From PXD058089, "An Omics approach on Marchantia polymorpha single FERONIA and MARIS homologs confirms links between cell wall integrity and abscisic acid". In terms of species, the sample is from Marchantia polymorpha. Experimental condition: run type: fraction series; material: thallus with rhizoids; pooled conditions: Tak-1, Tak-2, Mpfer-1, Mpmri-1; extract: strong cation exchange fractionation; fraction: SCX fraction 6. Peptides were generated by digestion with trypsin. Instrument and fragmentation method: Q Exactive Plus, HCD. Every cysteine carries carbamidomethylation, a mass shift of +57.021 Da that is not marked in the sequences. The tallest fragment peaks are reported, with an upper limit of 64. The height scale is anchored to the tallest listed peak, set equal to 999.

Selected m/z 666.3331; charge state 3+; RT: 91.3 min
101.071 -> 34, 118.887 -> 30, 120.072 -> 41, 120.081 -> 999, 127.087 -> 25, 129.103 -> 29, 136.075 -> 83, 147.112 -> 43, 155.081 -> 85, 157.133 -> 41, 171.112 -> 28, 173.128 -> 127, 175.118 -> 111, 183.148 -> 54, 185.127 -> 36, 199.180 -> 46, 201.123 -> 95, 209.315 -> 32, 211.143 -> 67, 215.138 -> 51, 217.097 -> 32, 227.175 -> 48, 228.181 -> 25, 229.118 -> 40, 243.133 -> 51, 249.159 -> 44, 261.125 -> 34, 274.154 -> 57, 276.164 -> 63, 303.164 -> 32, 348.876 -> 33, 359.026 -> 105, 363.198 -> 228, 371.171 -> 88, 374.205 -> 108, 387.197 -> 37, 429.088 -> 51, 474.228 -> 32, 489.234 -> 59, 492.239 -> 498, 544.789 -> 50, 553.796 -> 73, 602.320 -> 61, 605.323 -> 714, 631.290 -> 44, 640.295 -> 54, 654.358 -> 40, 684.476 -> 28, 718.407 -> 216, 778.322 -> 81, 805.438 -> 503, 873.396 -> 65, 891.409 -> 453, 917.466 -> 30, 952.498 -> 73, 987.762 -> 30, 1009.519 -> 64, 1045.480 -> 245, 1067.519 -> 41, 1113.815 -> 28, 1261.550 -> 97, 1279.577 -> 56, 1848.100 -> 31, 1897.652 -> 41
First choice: LPYLDSSDPGFSLLESTR (almost certain, 99%)
Modifications: none | Calculated monoisotopic mass: 1995.9789 Da | Error: -0.7 ppm | Bond coverage: 13 of 17 | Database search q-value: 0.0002 | Protein: AB hydrolase-1 domain-containing protein (AXG93_2818s1040, A0A176VXD8) | Residues: 296-313 | Taxon: Marchantia polymorpha | Observed mass: 1995.977 Da
Peak assignments:
- 120.081: Imm-F
- 127.087: PG-CO internal
- 136.075: Imm-Y
- 155.081: PG internal
- 173.128: SL-CO internal
- 175.118: y1
- 183.148: a2
- 199.180: LL-CO internal
- 201.123: SL internal
- 211.143: b2
- 215.138: LE-CO internal
- 227.175: LL internal
- 229.118: LD internal
- 243.133: LE internal
- 261.125: PY internal
- 276.164: y2
- 303.164: y5 2+
- 363.198: y3
- 374.205: b3
- 474.228: y4-H2O
- 489.234: PYLD internal
- 492.239: y4
- 544.789: y10-H2O 2+
- 553.796: y10 2+
- 602.320: b5
- 605.323: y5
- 718.407: y6
- 805.438: y7
- 873.396: b8-H2O
- 891.409: b8
- 952.498: y8
- 1009.519: y9
- 1045.480: b10
- 1261.550: b12-H2O
- 1279.577: b12